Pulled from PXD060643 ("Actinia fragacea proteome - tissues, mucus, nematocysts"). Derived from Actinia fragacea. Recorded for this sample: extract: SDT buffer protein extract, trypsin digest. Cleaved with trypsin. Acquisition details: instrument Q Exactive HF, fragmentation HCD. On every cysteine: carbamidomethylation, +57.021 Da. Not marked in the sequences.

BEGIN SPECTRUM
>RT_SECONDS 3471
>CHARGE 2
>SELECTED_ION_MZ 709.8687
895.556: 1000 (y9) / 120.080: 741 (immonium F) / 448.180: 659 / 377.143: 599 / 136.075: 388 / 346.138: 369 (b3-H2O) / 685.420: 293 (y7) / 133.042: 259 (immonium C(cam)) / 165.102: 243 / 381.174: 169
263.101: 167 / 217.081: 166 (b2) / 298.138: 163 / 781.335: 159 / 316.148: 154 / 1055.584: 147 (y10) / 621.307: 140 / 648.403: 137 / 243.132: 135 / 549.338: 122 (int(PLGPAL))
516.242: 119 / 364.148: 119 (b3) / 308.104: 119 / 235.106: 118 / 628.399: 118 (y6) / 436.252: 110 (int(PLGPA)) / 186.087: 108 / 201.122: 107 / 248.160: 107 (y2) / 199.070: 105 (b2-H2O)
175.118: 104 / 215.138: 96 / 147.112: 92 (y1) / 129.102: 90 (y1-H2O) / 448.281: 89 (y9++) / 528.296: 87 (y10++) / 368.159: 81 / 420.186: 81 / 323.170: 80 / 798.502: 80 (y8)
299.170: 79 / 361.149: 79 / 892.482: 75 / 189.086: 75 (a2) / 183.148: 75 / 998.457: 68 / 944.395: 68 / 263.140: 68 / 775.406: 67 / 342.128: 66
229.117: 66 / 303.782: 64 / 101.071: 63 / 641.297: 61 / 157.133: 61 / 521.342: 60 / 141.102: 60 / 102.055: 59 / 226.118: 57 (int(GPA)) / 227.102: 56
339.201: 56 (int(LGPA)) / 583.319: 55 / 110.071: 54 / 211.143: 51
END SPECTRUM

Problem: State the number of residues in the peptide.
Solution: Number of residues: 13.

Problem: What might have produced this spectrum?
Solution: DTFCPLGPALVTK, probability 99%

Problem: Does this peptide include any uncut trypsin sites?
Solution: None present.

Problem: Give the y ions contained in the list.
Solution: y1, y2, y6, y7, y8, y9 and y10.

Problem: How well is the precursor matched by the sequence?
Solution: Using the theoretical m/z of 709.8710, one obtains an error of -3.3 ppm.